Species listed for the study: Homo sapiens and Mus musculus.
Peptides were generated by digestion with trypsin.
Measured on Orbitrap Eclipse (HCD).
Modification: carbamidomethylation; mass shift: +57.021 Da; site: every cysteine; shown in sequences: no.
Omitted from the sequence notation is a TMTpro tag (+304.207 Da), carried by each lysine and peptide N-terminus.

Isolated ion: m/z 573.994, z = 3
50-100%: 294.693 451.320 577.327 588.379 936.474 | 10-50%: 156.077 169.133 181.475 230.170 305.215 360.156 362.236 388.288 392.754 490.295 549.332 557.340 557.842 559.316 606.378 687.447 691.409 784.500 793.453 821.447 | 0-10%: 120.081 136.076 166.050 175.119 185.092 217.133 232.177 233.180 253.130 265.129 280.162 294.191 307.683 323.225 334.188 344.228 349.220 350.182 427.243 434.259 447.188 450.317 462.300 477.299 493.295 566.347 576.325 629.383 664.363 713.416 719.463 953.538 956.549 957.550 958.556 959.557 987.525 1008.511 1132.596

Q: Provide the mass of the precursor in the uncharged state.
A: Using (m/z − 1.00728) × 3, the mass is 1718.960 Da.

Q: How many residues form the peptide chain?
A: 10 residues.

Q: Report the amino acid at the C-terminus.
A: That is lysine (K).

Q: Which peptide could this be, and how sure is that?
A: GQSPFDPVHK
Chance of being right: 99%
Close rivals: none close

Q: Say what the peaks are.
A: 451.32 y1, 577.33 b3, 294.69 y2^2, 588.38 y2, 936.47 b6, 490.30 b2, 360.16 PFD internal, 305.22 intact tag, 559.32 b3-18, 784.50 y4, 362.24 b1, 549.33 a3, 821.45 b5, 392.75 y4^2, 793.45 a5, 687.45 y3, 462.30 a2, 120.08 imm F, 344.23 y3^2, 334.19 PVH internal, 447.19 SPFD internal, 1132.60 b8, 185.09 SP internal